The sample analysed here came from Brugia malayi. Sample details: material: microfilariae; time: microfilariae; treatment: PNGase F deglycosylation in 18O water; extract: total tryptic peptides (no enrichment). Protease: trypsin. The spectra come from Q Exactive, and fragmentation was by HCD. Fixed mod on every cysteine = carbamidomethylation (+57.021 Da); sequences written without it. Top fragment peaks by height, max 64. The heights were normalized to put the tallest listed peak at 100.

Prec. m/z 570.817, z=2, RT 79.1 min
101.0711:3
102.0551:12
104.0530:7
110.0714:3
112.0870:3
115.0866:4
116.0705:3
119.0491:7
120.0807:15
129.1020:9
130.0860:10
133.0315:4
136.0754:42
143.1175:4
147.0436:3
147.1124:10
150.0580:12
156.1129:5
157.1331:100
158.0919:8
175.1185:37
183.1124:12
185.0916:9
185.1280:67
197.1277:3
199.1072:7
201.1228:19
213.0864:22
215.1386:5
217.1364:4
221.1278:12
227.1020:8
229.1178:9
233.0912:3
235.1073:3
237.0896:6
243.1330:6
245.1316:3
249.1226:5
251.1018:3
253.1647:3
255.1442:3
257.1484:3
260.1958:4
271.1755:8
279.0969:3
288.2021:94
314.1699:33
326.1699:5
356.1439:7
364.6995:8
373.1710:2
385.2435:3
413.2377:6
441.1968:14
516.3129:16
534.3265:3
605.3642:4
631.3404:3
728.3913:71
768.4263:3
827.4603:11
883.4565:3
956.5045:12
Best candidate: ALEVPDIDIR (prob. 0.99)
Modified residues: none
Backbone bonds with an ion: 7 of 9
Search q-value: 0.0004
Measured neutral mass: 1139.619 Da
Fragment ions: immonium E at 102.0551, immonium R-NH3 at 112.0870, a2 at 157.1331, y1-NH3 at 158.0919, y1 at 175.1185, internal-PD-CO at 185.0916, b2 at 185.1280, internal-VP at 197.1277, internal-EV-CO at 201.1228, internal-PD at 213.0864, internal-LE-CO at 215.1386, internal-EV at 229.1178, internal-LE at 243.1330, y2-NH3 at 271.1755, y2 at 288.2021, b3 at 314.1699, internal-EVP at 326.1699, y6++ at 364.6995, a4 at 385.2435, b4 at 413.2377, internal-EVPD at 441.1968, y4 at 516.3129, y5 at 631.3404, y6 at 728.3913, y7 at 827.4603, y8 at 956.5045